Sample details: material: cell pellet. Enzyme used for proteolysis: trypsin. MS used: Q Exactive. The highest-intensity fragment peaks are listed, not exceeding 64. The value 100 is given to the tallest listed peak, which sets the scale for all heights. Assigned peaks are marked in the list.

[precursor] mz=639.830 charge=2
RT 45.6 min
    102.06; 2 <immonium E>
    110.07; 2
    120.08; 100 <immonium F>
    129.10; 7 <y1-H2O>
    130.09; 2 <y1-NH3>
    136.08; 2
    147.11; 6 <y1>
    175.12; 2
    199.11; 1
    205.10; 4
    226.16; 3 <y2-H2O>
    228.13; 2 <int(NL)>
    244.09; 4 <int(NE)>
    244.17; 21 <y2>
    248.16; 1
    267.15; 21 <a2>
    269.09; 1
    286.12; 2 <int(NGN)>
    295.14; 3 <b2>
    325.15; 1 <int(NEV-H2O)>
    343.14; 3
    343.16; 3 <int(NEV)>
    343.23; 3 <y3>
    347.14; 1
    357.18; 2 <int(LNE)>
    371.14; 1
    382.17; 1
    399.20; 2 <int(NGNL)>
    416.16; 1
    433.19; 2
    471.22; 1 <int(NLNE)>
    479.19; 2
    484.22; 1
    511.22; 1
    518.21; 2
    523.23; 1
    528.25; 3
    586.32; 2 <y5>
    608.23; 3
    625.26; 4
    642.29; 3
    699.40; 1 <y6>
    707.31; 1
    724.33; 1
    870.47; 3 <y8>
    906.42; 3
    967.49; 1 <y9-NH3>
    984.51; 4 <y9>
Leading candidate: FFNGNLNEVPK (confidence 99%)
Mods: none | Molecular formula: C59H87N15O17 | Explained intensity: 81% | Bonds covered: 7 of 10 | Residues the ladder does not order: G4-N5, N7-E8